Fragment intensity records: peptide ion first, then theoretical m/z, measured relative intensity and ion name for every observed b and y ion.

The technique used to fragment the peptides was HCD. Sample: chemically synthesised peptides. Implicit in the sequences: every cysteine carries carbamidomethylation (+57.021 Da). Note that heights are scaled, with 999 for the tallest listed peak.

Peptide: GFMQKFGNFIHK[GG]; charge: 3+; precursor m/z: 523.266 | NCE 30
205.097 430 b_2
261.156 240 y_1
336.138 70 b_3
398.215 340 y_2
511.299 140 y_3
552.801 350 y_8++
616.830 200 y_9++
658.367 70 y_4
682.351 999 y_10++
755.885 190 y_11++
772.410 100 y_5
829.432 260 y_6
976.500 350 y_7
1104.595 280 y_8

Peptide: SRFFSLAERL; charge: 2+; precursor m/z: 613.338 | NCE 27
132.102 80 y_1
244.140 310 b_2
288.203 519 y_2
488.283 180 y_4
547.791 829 b_9++
569.822 90 y_9++
601.367 140 y_5
688.399 480 y_6
738.393 280 b_6
809.430 420 b_7
835.467 420 y_7
938.473 709 b_8
982.536 999 y_8

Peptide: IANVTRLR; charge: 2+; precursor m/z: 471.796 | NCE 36
175.119 999 y_1
185.128 562 b_2
288.203 195 y_2
299.171 333 b_3
322.714 57 y_5++
379.735 276 y_6++
398.240 69 b_4
415.254 884 y_7++
545.352 253 y_4
644.420 57 y_5
655.389 413 b_6
758.463 253 y_6
768.473 80 b_7
829.500 321 y_7

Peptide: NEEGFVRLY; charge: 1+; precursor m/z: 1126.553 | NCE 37
244.093 929 b_2
295.165 210 y_2
373.135 579 b_3
430.157 889 b_4
577.225 220 b_5
754.425 999 y_6
832.395 539 b_7
883.467 539 y_7

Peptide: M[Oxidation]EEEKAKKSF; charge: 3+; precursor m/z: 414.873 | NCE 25
166.086 166 y_1
253.118 133 y_2
277.085 133 b_2
290.676 133 y_5++
354.724 233 y_6++
419.245 233 y_7++
483.766 500 y_8++
495.750 133 b_8++
509.308 100 y_4
548.288 999 y_9++
580.345 133 y_5

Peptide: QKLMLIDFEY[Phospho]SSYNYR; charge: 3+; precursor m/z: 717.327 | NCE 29
175.119 120 y_1
338.182 170 y_2
370.245 80 b_3
421.744 70 b_7++
452.225 330 y_3
614.369 160 b_5
615.289 390 y_4
654.750 270 y_9++
702.321 529 y_5
727.453 100 b_6
789.353 999 y_6
842.480 180 b_7
989.549 90 b_8
1032.382 839 y_7
1161.425 180 y_8
1423.520 140 y_10

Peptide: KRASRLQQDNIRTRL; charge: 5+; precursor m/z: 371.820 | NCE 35
132.102 95 y_1
222.140 32 b_4++
238.157 63 b_6+++
273.180 358 y_4++
280.844 21 b_7+++
288.203 84 y_2
300.190 32 b_5++
329.722 337 y_5++
356.732 410 b_6++
386.743 999 y_6++
389.251 452 y_3
420.762 599 b_7++
444.257 725 y_7++
484.791 53 b_8++
489.615 42 b_12+++
500.618 116 y_12+++
508.286 210 y_8++
524.297 326 y_13+++
542.305 63 b_9++
572.315 126 y_9++
628.857 42 y_10++

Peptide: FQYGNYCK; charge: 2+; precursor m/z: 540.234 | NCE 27
147.113 30 y_1
276.134 440 b_2
307.143 90 y_2
402.671 10 y_6++
439.198 20 b_3
466.700 30 y_7++
470.207 60 y_3
584.250 30 y_4
641.271 240 y_5
804.334 999 y_6
932.393 40 y_7

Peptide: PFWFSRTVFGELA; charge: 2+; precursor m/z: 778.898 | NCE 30
203.139 559 y_2
245.128 999 b_2
389.203 30 y_4
411.208 50 b_6++
431.208 340 b_3
461.732 120 b_7++
511.266 110 b_8++
536.271 80 y_5
578.276 90 b_4
584.801 170 b_9++
613.311 170 b_10++
677.833 759 b_11++
734.375 140 b_12++
821.409 80 b_6
892.489 70 y_8
922.457 80 b_7
979.521 290 y_9
1021.525 420 b_8
1168.594 240 b_9
1225.615 180 b_10
1312.668 689 y_11
1354.658 799 b_11
1459.737 180 y_12

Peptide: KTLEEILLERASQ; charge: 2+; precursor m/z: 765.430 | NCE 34
147.076 250 y_1
230.150 180 b_2
234.108 70 y_2
305.146 10 y_3
343.234 110 b_3
461.247 240 y_4
472.277 120 b_4
590.289 360 y_5
601.319 140 b_5
613.361 90 b_10++
648.880 80 b_11++
692.396 120 b_12++
701.383 50 y_12++
703.373 629 y_6
714.403 190 b_6
816.457 999 y_7
827.487 140 b_7
929.541 649 y_8
940.571 80 b_8
1058.584 619 y_9
1069.614 20 b_9
1187.627 559 y_10
1225.715 20 b_10
1300.711 539 y_11
1383.784 80 b_12
1401.758 430 y_12

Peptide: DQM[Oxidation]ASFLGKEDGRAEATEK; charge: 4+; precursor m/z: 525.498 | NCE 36
147.113 430 y_1
244.093 390 b_2
276.155 120 y_2
377.203 80 y_3
391.128 100 b_3
411.874 40 y_11+++
430.881 110 y_12+++
431.225 999 y_8++
448.240 120 y_4
468.576 140 y_13+++
488.738 140 y_9++
517.599 150 y_14+++
546.609 240 y_15+++
553.260 460 y_10++
570.288 240 y_16+++
577.283 20 y_5
617.307 190 y_11++
619.300 50 y_17+++
645.818 999 y_12++
648.320 60 y_6
702.360 470 y_13++
775.894 180 y_14++
819.410 210 y_15++
854.929 80 y_16++
861.442 90 y_8
976.469 70 y_9
1105.512 90 y_10
1233.607 10 y_11
1290.628 30 y_12

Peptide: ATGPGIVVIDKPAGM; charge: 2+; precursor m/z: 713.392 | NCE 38
150.058 60 y_1
173.092 60 b_2
207.080 50 y_2
230.114 30 b_3
278.117 70 y_3
327.166 20 b_4
375.170 999 y_4
384.188 60 b_5
497.272 70 b_6
503.265 300 y_5
596.340 30 b_7
618.292 270 y_6
731.376 230 y_7
830.444 280 y_8
929.512 220 y_9
1042.597 20 y_10
1099.618 40 y_11

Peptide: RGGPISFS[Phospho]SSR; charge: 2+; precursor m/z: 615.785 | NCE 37
175.119 999 y_1
214.130 90 b_2
262.151 240 y_2
271.151 140 b_3
349.183 410 y_3
368.204 70 b_4
481.288 839 b_5
568.320 689 b_6
715.389 250 b_7